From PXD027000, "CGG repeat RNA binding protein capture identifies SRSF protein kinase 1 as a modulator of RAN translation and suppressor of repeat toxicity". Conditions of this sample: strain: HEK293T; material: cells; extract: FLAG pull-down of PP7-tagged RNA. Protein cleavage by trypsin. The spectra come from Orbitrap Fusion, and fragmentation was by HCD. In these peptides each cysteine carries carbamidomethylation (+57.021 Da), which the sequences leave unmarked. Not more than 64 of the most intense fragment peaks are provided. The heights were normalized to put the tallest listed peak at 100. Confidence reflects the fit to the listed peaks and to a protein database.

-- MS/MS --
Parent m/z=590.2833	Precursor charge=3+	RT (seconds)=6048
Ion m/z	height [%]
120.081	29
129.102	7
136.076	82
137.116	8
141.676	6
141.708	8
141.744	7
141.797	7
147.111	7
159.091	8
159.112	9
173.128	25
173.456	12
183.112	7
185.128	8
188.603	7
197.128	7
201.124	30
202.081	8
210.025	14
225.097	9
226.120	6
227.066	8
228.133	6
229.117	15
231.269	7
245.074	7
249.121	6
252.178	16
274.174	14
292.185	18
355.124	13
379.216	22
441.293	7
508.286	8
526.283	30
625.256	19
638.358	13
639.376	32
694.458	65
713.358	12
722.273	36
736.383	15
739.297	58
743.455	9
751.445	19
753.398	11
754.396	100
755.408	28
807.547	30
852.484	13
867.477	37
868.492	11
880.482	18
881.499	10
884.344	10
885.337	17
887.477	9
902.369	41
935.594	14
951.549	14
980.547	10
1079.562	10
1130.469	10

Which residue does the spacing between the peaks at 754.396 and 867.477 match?
Gap 113.081: leucine or isoleucine (L/I), residue mass 113.084.

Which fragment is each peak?
292.185 is y2+, 379.216 is y3+, 526.283 is y4+, 639.376 is y5+, 754.396 is y6+, 867.477 is y7+, 625.256 is b5+, 739.297 is b6+, 902.369 is b7+, 1130.469 is b9+, 137.116 is y1-H2O+, 274.174 is y2-H2O+, 736.383 is y6-H2O+, 722.273 is b6-NH3+, 884.344 is b7-H2O+, 885.337 is b7-NH3+, 201.124 is LD-CO internal, 225.097 is SH internal, 227.066 is DE-H2O internal, 229.117 is LD internal, 245.074 is DE internal, 120.081 is imm(F), 136.076 is imm(Y)

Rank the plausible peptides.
{"K[Label:13C(6)15N(2)]DDEENYLDLFSHK[Label:13C(6)15N(2)]": "confident"}

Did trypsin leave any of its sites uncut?
No missed sites.